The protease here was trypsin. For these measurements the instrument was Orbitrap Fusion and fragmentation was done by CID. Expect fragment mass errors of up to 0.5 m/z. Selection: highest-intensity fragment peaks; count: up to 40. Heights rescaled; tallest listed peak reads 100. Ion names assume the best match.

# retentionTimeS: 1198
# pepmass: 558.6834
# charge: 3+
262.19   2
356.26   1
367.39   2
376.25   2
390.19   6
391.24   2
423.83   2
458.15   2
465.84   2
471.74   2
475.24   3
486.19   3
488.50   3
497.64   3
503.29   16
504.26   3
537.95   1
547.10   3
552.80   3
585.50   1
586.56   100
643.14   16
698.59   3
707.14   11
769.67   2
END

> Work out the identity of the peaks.
367.39  y2^2 +K[TMT6plex]K[TMT6plex]
423.83  y3^2 +L
488.50  y4^2 +E
586.56  y6^2 +PV
643.14  y7^2 +L
707.14  y8^2 +Q
262.19  b2 +FN
390.19  b3 +Q
503.29  b4 +L
486.19  b4-17
475.24  a4
552.80  precursor-18^3
391.24  b3 M+1
504.26  b4 M+1

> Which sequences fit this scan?
FNQLPVELK[TMT6plex]K[TMT6plex] (almost certain, 99%)

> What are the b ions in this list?
b2, b3 and b4.